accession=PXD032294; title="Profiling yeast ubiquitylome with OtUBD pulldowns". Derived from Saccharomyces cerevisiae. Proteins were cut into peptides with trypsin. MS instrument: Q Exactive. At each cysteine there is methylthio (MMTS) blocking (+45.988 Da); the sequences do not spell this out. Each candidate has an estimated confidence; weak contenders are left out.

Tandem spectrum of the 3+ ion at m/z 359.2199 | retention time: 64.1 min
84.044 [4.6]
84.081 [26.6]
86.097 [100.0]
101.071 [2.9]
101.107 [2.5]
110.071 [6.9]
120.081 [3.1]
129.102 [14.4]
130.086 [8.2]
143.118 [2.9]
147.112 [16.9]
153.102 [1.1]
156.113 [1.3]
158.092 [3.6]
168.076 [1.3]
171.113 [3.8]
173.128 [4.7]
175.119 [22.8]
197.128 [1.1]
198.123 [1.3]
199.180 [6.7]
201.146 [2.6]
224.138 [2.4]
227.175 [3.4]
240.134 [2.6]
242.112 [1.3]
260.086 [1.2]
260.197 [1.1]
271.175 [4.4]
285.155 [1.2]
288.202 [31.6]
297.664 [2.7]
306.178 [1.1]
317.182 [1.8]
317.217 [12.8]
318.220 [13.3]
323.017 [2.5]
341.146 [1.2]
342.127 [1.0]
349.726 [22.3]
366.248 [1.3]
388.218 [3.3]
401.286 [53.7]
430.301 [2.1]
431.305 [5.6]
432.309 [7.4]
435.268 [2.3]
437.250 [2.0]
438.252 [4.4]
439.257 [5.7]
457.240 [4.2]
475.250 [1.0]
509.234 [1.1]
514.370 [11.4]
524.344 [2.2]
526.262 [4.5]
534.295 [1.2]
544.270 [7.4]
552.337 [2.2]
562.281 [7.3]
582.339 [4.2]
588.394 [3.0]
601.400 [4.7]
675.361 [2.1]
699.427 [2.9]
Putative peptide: KSTASSLLLR, 99%
Calculated monoisotopic mass: 1074.6397 Da | Precursor mass error: -1.7 ppm | Bond coverage: 7 of 9 | Protein's organism: Saccharomyces cerevisiae | Order not shown by the fragments: K1-T3
Peak assignments: {"86.097": "immonium L/I", "401.286": "y3", "288.202": "y2", "84.081": "immonium K-NH3", "175.119": "y1", "514.370": "y4", "544.270": "b6-H2O", "562.281": "b6", "199.180": "LL-CO internal", "601.400": "y5", "271.175": "y2-NH3", "457.240": "b5-H2O", "158.092": "y1-NH3", "227.175": "LL internal", "388.218": "b4", "201.146": "y3^2", "101.107": "a1", "675.361": "b7", "317.182": "b3", "198.123": "b2-H2O", "475.250": "b5"}